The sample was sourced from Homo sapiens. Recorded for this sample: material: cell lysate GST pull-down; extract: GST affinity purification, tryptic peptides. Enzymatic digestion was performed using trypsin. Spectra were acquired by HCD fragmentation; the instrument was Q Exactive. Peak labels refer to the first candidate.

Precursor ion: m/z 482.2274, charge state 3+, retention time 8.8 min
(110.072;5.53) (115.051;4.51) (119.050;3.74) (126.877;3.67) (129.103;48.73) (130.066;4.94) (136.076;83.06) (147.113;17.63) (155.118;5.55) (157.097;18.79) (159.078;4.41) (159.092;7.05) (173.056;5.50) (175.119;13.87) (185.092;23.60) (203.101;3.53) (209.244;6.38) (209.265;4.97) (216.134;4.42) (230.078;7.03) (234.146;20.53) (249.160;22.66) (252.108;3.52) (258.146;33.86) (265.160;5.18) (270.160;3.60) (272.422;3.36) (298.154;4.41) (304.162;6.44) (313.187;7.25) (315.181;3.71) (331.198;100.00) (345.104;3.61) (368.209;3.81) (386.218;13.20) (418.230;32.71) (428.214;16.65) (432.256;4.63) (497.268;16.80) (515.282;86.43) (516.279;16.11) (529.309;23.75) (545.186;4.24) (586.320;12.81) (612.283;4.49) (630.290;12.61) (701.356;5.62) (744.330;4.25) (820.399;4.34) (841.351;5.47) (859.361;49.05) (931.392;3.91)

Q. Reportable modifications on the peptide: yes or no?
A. Modifications to report: none.

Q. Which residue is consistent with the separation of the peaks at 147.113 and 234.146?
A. Subtraction gives 87.033, which matches the residue mass of serine (S) (87.032).

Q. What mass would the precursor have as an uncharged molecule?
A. Neutral mass = 3 × (m/z − 1.00728) = 1443.660 Da.

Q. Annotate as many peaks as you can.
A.
- 147.113: y1 +K
- 234.146: y2 +S
- 331.198: y3 +P
- 418.230: y4 +S
- 515.282: y5 +P
- 258.146: y5 2+
- 586.320: y6 +A
- 315.181: b2 +KW
- 386.218: b3 +A
- 630.290: b5 +ED
- 744.330: b7 +GG
- 859.361: b8 +D
- 129.103: y1-H2O
- 216.134: y2-H2O
- 313.187: y3-H2O
- 157.097: y3-H2O 2+
- 497.268: y5-H2O
- 298.154: b2-NH3
- 368.209: b3-H2O
- 612.283: b5-H2O
- 841.351: b8-H2O
- 115.051: internal-GG
- 173.056: internal-DG
- 185.092: internal-PS
- 230.078: internal-DGG
- 345.104: internal-DGGD
- 159.092: immonium W

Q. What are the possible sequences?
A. KWAEDGGDAPSPSK
ID confidence: 99%

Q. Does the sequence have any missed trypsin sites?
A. 1: after K1.

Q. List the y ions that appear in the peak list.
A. y1, y2, y3, y4, y5 and y6.

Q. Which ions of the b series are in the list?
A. b2, b3, b5, b7 and b8.